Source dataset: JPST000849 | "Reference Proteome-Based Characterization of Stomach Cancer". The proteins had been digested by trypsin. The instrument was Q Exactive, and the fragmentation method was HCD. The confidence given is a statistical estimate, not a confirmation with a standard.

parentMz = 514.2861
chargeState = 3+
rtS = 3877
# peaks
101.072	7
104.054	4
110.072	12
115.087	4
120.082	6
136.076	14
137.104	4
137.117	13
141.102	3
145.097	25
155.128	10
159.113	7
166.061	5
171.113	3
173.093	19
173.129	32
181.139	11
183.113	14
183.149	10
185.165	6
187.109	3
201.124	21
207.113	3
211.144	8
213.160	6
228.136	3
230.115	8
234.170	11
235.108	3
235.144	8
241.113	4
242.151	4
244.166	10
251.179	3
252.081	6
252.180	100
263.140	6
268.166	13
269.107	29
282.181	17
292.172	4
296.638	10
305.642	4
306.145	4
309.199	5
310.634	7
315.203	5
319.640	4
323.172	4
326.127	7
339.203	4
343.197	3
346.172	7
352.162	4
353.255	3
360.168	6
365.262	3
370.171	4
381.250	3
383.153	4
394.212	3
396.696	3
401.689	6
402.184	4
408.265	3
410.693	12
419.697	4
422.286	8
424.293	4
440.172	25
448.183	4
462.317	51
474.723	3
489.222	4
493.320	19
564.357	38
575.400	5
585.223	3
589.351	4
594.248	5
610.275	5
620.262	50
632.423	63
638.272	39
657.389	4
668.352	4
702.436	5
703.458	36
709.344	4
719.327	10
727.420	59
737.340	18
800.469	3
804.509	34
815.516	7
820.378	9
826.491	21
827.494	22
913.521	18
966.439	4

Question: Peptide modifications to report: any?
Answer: Yes. What should be reported: a heavy SILAC label on K16.

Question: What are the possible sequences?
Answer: MHGGGPTVTAGLPLPK(+8.01)
Match probability: 99%

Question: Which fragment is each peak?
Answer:
Imm-M 104.054
Imm-H 110.072
y1-H2O 137.117
int(TA-CO) 145.097
y1 155.128
int(GL) 171.113
int(TA) 173.093
int(TV-CO) 173.129
int(TV-H2O) 183.113
int(LP-CO) 183.149
int(TV) 201.124
int(LP) 211.144
int(TAG) 230.115
y2-H2O 234.170
a2 241.113
int(AGL) 242.151
y2 252.180
int(GLP) 268.166
b2 269.107
b7-H2O 2+ 310.634
b7 2+ 319.640
b3 326.127
int(AGLP) 339.203
int(TAGL) 343.197
b8-H2O 2+ 360.168
y3 365.262
int(GLPL) 381.250
b4 383.153
b9-H2O 2+ 410.693
b9 2+ 419.697
b5 440.172
y4 462.317
b11-H2O 2+ 474.723
y5 575.400
a7 610.275
b7-H2O 620.262
y6 632.423
b7 638.272
y7 703.458
a8 709.344
b8-H2O 719.327
b8 737.340
y8 804.509
b9-H2O 820.378
b11 966.439

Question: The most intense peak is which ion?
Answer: That's y2 at m/z 252.180, in other words the last 2 residues (PK), charge 1+.

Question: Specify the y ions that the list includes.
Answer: y1, y2, y3, y4, y5, y6, y7 and y8.